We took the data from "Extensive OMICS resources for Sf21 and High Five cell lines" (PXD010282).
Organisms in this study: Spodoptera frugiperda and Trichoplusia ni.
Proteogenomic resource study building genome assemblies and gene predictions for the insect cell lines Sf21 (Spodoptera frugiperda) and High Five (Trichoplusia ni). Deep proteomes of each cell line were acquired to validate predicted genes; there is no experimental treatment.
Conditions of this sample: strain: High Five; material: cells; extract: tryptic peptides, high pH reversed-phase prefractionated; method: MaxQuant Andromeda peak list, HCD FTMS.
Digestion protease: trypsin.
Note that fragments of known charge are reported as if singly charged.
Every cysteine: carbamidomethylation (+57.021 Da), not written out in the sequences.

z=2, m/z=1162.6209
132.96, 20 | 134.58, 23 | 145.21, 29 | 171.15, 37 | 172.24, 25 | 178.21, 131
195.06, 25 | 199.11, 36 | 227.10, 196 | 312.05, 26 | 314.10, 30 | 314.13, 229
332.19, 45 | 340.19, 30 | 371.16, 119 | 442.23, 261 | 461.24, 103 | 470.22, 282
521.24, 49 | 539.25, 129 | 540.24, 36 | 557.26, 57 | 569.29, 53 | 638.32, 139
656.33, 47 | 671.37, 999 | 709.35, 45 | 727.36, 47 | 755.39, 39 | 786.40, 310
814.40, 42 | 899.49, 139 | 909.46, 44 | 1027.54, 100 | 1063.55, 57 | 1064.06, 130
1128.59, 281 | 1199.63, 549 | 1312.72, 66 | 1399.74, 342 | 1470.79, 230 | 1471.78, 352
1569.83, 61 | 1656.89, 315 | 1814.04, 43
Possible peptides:
* VVPESGVSVASIATQIDPIENAK | 99%
Elemental formula: C101H170N26O36; Error: +0.1 ppm; Share of listed intensity explained: 75%; Bond coverage: 15 of 22
Peak assignments:
* 332.19 = y3
* 461.24 = y4
* 671.37 = y6
* 786.40 = y7
* 899.49 = y8
* 1027.54 = y9
* 1128.59 = y10
* 1199.63 = y11
* 1312.72 = y12
* 1399.74 = y13
* 1470.79 = y14
* 1569.83 = y15
* 1656.89 = y16
* 1063.55 = y21++
* 569.29 = b6
* 755.39 = b8
* 171.15 = a2
* 199.11 = int(PE-CO)
* 227.10 = int(PE)
* 314.13 = int(PES)
* 371.16 = int(PESG)
* 470.22 = int(PESGV)
* 557.26 = int(PESGVS)
* 1064.06 = y21++ isotope